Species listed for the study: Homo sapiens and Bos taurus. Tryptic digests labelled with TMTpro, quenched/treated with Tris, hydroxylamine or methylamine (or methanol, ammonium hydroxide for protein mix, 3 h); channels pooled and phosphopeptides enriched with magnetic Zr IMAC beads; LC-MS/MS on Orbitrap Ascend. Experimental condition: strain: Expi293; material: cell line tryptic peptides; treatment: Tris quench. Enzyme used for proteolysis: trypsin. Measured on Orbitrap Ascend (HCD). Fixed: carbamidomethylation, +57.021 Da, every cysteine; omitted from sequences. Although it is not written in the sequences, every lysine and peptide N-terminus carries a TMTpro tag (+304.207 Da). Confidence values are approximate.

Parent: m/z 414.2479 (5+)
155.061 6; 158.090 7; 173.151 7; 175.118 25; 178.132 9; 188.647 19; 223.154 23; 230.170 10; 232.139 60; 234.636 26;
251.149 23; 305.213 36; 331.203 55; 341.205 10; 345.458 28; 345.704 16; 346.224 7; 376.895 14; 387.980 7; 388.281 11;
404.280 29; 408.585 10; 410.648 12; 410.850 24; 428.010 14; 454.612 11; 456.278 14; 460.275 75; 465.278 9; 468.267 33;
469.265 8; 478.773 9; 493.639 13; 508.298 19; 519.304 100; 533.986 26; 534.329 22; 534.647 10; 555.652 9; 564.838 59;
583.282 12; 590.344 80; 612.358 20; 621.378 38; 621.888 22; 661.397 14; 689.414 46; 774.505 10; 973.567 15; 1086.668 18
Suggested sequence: VDAVHLLKDHVGR
Estimated confidence: high
Monoisotopic mass: 2066.2246 Da
Error: -10.4 ppm
Share of listed intensity explained: 70%
Fragment assignments:
175.118 y1
232.139 y2
331.203 y3
468.267 y4
234.636 y4^2
583.282 y5
508.298 y6^2
564.838 y7^2
376.895 y7^3
621.378 y8^2
460.275 y9^3
404.280 b1
519.304 b2
590.344 b3
689.414 b4
533.986 b9^3
158.090 y1-17
410.648 p-18^5
410.850 p-17^5
223.154 int(HL-28)
251.149 int(HL)
305.213 intact tag